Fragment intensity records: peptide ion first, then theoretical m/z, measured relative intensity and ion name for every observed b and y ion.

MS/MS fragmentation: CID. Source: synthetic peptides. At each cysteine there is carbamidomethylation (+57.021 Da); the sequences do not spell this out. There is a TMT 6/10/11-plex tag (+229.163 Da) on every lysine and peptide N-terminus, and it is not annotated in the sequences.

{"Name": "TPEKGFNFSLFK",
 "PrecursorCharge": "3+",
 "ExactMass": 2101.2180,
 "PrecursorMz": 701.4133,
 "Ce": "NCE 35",
 "mz_values": [262.176, 331.218, 376.276, 457.789, 486.300, 523.344, 557.313, 559.834, 566.324, 594.834, 616.856, 636.428, 690.390, 723.460, 733.906, 773.463, 790.448, 837.985, 863.982, 870.529, 886.511, 914.571, 971.593, 984.572, 1118.661, 1131.640, 1188.661, 1232.704],
 "intensity_values": [1, 29, 18, 9, 9, 43, 13, 17, 2, 2, 38, 25, 21, 32, 30, 35, 23, 3, 20, 19, 100, 3, 2, 12, 2, 3, 7, 2],
 "label": ["y2++", "b1", "y1", "b4++", "b5++", "y2", "b3", "b6++", "y7++", "y8++", "b7++", "y3", "b8++", "y4", "b9++", "y9++", "b10++", "y10++", "b11++", "y5", "y11++", "b4", "b5", "y6", "b6", "y7", "y8", "b7"]}

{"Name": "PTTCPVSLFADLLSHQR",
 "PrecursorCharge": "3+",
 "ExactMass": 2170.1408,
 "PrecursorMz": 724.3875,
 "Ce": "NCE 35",
 "mz_values": [303.178, 377.222, 428.271, 434.735, 440.236, 470.254, 527.268, 529.318, 600.330, 640.353, 643.846, 689.349, 693.380, 741.907, 753.437, 786.402, 868.464, 885.470, 922.970, 934.993, 939.501, 972.502, 999.022, 1085.586, 1086.569, 1199.653, 1286.685, 1418.719],
 "intensity_values": [19, 26, 19, 11, 22, 11, 89, 15, 19, 70, 33, 100, 26, 7, 26, 11, 56, 48, 7, 11, 59, 30, 44, 30, 48, 7, 15, 15],
 "label": ["y2", "y6++", "b2", "y7++", "y3", "y8++", "y4", "b3", "y10++", "y5", "y11++", "b4", "y12++", "y13++", "y6", "b5", "y7", "b6", "y16++", "b15++", "y8", "b7", "b16++", "b8", "y9", "y10", "y11", "b11"]}

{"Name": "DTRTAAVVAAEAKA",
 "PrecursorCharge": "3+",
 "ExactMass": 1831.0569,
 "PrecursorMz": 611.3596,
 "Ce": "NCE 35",
 "mz_values": [301.677, 345.197, 387.719, 423.238, 446.245, 447.313, 472.772, 518.350, 522.306, 557.825, 593.343, 647.393, 657.864, 693.383, 718.430, 744.441, 789.467, 845.468, 888.535, 944.536, 987.604, 1043.605, 1114.642, 1129.678, 1185.679],
 "intensity_values": [3, 28, 4, 17, 3, 27, 37, 49, 70, 56, 62, 35, 75, 38, 44, 100, 39, 4, 13, 11, 3, 7, 4, 1, 1],
 "label": ["b3++", "b1", "b5++", "b6++", "b2", "y2", "b7++", "y3", "b8++", "b9++", "b10++", "y4", "b11++", "b12++", "y5", "y13++", "y6", "b6", "y7", "b7", "y8", "b8", "b9", "y10", "b10"]}

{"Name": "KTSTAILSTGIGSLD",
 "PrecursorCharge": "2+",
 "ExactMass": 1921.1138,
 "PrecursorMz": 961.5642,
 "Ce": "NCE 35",
 "mz_values": [391.182, 504.266, 561.288, 587.428, 630.900, 662.336, 681.424, 688.476, 709.935, 749.368, 766.477, 775.508, 794.987, 838.503, 862.452, 876.555, 895.045, 975.536, 1060.677, 1147.620, 1173.761, 1260.793, 1361.840, 1418.862, 1531.946, 1588.967],
 "intensity_values": [2, 3, 5, 55, 29, 7, 8, 5, 100, 10, 55, 3, 87, 81, 7, 9, 15, 1, 49, 1, 57, 21, 10, 9, 4, 1],
 "label": ["y4", "y5", "y6", "b1", "b8++", "y7", "b9++", "b2", "b10++", "y8", "b11++", "b3", "b12++", "b13++", "y9", "b4", "b14++", "y10", "b6", "y12", "b7", "b8", "b9", "b10", "b11", "b12"]}

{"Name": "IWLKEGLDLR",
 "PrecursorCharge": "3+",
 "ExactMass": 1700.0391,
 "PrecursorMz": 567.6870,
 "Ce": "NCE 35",
 "mz_values": [175.119, 288.203, 343.254, 500.341, 516.314, 529.334, 530.322, 573.336, 586.864, 593.373, 642.418, 649.915, 679.903, 702.378, 707.429, 763.971],
 "intensity_values": [4, 36, 7, 5, 1, 3, 4, 3, 2, 4, 2, 6, 17, 1, 100, 8],
 "label": ["y1", "y2", "b1", "b4++", "y4", "b2", "y7++", "y5", "y8++", "b6++", "b3", "b7++", "y9++", "y6", "b8++", "b9++"]}